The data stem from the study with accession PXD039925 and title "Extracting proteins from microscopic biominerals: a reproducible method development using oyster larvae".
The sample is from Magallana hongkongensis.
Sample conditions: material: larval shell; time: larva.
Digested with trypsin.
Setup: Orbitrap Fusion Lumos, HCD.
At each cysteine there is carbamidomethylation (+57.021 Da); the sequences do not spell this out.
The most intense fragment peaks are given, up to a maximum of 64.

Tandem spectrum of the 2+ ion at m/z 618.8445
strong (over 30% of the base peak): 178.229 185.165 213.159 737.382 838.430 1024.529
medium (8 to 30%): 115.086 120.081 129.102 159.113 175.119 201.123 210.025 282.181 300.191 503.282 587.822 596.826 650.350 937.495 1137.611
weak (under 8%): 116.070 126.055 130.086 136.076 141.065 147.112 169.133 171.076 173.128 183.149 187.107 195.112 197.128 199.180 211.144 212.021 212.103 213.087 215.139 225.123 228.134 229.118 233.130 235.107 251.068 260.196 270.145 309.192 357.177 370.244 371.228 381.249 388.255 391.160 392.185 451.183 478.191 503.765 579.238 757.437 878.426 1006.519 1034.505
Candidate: VLSVTSFDQLK
Confidence in the match: confident
Mods: none | Molecular formula: C56H93N13O18 | Monoisotopic mass: 1235.6762 Da | Mass error: -1.4 ppm | Matched intensity: 72% | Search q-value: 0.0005 | Neutral mass: 1235.674 Da
Assigned peaks:
* 147.112 = y1 +K
* 260.196 = y2 +L
* 388.255 = y3 +Q
* 503.282 = y4 +D
* 650.350 = y5 +F
* 737.382 = y6 +S
* 838.430 = y7 +T
* 937.495 = y8 +V
* 1024.529 = y9 +S
* 1137.611 = y10 +L
* 213.159 = b2 +VL
* 300.191 = b3 +S
* 129.102 = y1-18
* 130.086 = y1-17
* 370.244 = y3-18
* 371.228 = y3-17
* 1006.519 = y9-18
* 503.765 = y9-18^2+
* 282.181 = b3-18
* 381.249 = b4-18
* 185.165 = a2
* 159.113 = int SV-28
* 173.128 = int LS-28
* 187.107 = int SV
* 201.123 = int LS
* 235.107 = int SF
* 357.177 = int DQL
* 391.160 = int FDQ
* 451.183 = int TSFD
* 478.191 = int SFDQ
* 120.081 = Imm-F